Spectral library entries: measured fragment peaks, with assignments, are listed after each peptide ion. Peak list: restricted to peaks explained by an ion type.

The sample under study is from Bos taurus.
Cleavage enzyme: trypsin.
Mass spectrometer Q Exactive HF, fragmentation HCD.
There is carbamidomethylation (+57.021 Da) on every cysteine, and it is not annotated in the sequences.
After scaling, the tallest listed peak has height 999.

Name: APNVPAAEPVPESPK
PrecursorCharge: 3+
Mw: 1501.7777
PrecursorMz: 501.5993
mz: [129.102,147.113,244.165,279.150,283.141,311.172,314.135,331.197,354.214,369.176,382.209,550.298,557.291,621.332,750.375,753.414]
i: [197,298,490,138,98,156,151,217,106,96,214,149,999,198,300,243]
label: ["y(1)-H2O","y(1)","y(2)","y(5)(2+)","b(3)","internal-PNV","internal-PES","y(3)","a(4)","internal-PAAE","b(4)","b(6)","y(5)","b(7)","b(8)","y(7)"]
Confidence: 99%

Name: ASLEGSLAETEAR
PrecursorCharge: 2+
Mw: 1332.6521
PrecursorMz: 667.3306
mz: [157.134,173.128,175.119,185.128,201.123,215.139,243.134,246.157,254.151,476.247,605.288,676.323,789.407,876.437,933.461,1044.492,1062.505]
i: [122,180,234,141,141,124,174,182,404,128,246,591,300,233,999,142,546]
label: ["internal-LA-CO","internal-SL-CO","y(1)","internal-LA","internal-SL","internal-LE-CO","internal-LE","y(2)","b(3)-H2O","y(4)","y(5)","y(6)","y(7)","y(8)","y(9)","y(10)-H2O","y(10)"]
Confidence: 99%

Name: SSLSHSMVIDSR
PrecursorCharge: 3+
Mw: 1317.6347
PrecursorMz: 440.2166
mz: [110.071,147.076,175.071,175.119,262.151,377.177,472.735,490.261,589.334,720.370,807.399]
i: [406,275,163,436,999,212,148,261,152,237,465]
label: ["H immonium","a(2)","b(2)","y(1)","y(2)","y(3)","y(8)(2+)","y(4)","y(5)","y(6)","y(7)"]
Confidence: 99%

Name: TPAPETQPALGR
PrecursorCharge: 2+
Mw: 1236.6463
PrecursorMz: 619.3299
mz: [169.097,171.113,175.119,199.107,227.103,252.135,270.145,328.148,456.208,475.755,484.761,513.313,520.284,641.372,742.417,871.461,968.513,1039.550]
i: [124,273,208,509,117,99,299,63,66,131,485,410,59,90,298,188,999,366]
label: ["internal-PA","a(2)","y(1)","b(2)","internal-PE","b(3)-H2O","b(3)","internal-PET","internal-PETQ","y(9)-H2O(2+)","y(9)(2+)","y(5)","y(10)(2+)","y(6)","y(7)","y(8)","y(9)","y(10)"]
Confidence: 99%

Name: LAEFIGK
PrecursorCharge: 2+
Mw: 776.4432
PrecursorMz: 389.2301
mz: [120.081,129.102,130.086,147.113,157.134,185.129,204.134,317.218,332.686,348.154,593.328,664.364]
i: [999,163,128,306,65,44,109,48,45,38,46,101]
label: ["F immonium","y(1)-H2O","y(1)-NH3","y(1)","a(2)","b(2)","y(2)","y(3)","y(6)(2+)","internal-AEF","y(5)","y(6)"]
Confidence: 98%